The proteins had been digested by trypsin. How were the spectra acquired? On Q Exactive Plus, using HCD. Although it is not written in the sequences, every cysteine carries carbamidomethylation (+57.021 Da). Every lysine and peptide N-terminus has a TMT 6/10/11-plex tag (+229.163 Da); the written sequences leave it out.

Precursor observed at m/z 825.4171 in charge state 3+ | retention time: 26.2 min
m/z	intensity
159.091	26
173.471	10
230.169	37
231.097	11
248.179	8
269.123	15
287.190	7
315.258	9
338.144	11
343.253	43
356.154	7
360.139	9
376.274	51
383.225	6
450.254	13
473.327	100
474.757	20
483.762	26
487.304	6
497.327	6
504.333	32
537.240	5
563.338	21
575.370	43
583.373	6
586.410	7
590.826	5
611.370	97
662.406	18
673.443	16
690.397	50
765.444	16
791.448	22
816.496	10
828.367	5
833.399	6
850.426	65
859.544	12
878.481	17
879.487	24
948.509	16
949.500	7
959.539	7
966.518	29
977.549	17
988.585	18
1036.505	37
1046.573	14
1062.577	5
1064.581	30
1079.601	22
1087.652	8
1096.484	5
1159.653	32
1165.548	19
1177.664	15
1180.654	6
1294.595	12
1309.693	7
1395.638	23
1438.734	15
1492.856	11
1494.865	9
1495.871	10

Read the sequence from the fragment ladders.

A precursor at m/z 825.4171 with charge 3+ means a neutral mass of 2473.229 Da.

y ions, from the C-terminus, starting at water plus a proton (19.018):
y1 376.274: +357.256 = K(+229.16)
y2 504.333: +128.059 = Q
y3 575.370: +71.037 = A
y4 690.397: +115.027 = D
y5 850.426: +160.029 = C(+57.02)
y6 1036.505: +186.079 = W
y7 1165.548: +129.043 = E
y8 1294.595: +129.047 = a gap consistent with E
y9 1395.638: +101.043 = T
Gap between the last y ion and the whole peptide (MH+): 1078.60 = residues not identified by this step

For the b series, read from the N-terminus and start from a proton (1.007):
b1 343.253: +342.246 = L/I with the terminal +229.16
b3 497.327: +154.074 = perhaps G + P (order unknown)
b4 611.370: +114.043 = N
b6 765.444: +154.074 = perhaps G + P (order unknown)
b7 879.487: +114.043 = N
b8 966.518: +87.031 = S
b9 1079.601: +113.083 = L/I
b10 1180.654: +101.053 = T
b11 1309.693: +129.039 = a gap consistent with E
b12 1438.734: +129.041 = E

The steps fix L{154.074}N{154.074}NSLT{129.039}EWCDAQK, where a mass stands for residues that they leave open. I and L are not distinguished.

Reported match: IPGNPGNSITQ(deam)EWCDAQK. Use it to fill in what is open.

- PG: calculated 154.074, observed 154.074
- PG: calculated 154.074, observed 154.074
- Q(deam): calculated 129.043, observed 129.039
Peptide mass: 2473.231 Da (calculated).

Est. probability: 0.99
Fragment assignments:
Imm-W 159.091
intact tag 230.169
TQ(deam) internal 231.097
PGN internal 269.123
a1 315.258
b1 343.253
PGNS internal 356.154
TQ(deam)E internal 360.139
y1 376.274
y2-NH3 487.304
b3 497.327
y2 504.333
PGNPGN internal 537.240
y3 575.370
a4 583.373
b4 611.370
y4 690.397
b6 765.444
y5-NH3 833.399
y5 850.426
b7 879.487
b8-H2O 948.509
b8-NH3 949.500
b8 966.518
y6 1036.505
b9-NH3 1062.577
b9 1079.601
y7 1165.548
b10 1180.654
y8 1294.595
b11 1309.693
y9 1395.638
b12 1438.734